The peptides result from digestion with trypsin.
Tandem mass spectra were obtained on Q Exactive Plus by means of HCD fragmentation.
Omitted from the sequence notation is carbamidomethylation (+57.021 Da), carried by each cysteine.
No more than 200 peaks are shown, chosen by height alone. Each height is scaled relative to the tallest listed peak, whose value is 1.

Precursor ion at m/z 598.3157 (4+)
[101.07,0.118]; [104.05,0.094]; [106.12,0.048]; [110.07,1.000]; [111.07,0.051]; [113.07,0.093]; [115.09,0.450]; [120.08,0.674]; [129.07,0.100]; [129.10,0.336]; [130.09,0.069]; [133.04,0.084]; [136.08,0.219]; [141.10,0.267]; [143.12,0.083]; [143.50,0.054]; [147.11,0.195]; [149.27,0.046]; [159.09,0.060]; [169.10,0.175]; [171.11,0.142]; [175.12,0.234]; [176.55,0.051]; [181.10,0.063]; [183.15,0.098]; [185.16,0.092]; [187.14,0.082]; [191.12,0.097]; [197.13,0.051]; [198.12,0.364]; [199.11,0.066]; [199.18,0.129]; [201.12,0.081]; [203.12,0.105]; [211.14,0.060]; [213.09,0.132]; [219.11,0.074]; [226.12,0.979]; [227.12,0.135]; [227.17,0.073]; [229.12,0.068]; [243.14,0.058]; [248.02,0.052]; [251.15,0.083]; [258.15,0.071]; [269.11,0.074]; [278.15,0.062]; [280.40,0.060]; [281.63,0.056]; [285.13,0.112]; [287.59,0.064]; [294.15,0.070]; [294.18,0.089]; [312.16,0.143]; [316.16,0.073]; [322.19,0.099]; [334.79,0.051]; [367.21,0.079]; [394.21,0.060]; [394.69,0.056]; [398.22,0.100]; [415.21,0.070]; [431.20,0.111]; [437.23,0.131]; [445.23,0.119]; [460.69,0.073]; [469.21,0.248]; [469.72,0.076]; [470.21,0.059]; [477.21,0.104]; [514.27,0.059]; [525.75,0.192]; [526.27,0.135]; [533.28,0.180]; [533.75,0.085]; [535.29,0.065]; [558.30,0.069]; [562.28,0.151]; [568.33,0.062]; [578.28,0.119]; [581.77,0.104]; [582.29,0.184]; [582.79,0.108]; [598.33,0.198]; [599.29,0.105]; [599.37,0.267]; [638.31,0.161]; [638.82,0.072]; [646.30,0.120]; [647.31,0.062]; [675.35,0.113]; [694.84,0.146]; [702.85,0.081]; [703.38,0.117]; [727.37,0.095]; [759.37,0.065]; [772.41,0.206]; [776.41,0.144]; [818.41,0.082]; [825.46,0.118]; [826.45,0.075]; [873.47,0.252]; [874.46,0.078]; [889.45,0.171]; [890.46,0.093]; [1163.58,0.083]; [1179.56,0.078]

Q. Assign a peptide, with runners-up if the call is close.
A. PQPQQDSLM[Oxidation]HLLIPTLFHMK (confident)

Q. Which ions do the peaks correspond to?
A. [(147.11, "y1"), (278.15, "y2"), (415.21, "y3"), (562.28, "y4"), (776.41, "y6"), (437.23, "y7++"), (226.12, "b2"), (646.30, "b11++"), (702.85, "b12++"), (129.10, "y1-H2O"), (130.09, "y1-NH3"), (198.12, "a2"), (398.22, "internal-LFH"), (469.21, "internal-PQQD"), (101.07, "immonium Q"), (104.05, "immonium M"), (110.07, "immonium H"), (120.08, "immonium F"), (111.07, "immonium H isotope"), (227.12, "b2 isotope"), (470.21, "internal-PQQD isotope")]

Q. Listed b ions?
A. b2, b11 and b12.

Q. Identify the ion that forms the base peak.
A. The identity of the m/z 110.07 peak is immonium H: the immonium ion of histidine.

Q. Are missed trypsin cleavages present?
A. Missed sites: 0.